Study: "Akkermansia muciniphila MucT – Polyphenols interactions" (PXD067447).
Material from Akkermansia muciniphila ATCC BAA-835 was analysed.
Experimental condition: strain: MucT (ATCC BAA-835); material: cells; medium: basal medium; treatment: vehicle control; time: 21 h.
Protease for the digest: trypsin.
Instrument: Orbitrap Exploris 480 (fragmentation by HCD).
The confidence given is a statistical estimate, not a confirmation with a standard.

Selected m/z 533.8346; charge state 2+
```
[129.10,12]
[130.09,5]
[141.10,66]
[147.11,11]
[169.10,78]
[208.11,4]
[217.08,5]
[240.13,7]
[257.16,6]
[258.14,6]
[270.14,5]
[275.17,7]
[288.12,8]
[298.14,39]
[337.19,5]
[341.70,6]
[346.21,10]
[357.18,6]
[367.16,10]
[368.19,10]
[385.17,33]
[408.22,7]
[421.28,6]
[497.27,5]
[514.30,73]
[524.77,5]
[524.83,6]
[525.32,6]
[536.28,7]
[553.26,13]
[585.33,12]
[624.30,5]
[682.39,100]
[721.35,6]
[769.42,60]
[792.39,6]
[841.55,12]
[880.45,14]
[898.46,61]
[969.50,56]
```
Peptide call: QPPGSVLLKK (low, 60%); alternatively another sequence or form (low, 40%)
What each peak is: 129.10 [y1-18] | 130.09 [y1-17] | 147.11 [y1] | 208.11 [b2-18] | 421.28 [y8(2+)] | 524.83 [precursor-18(2+)] | 525.32 [precursor-17(2+)] | 841.55 [y8]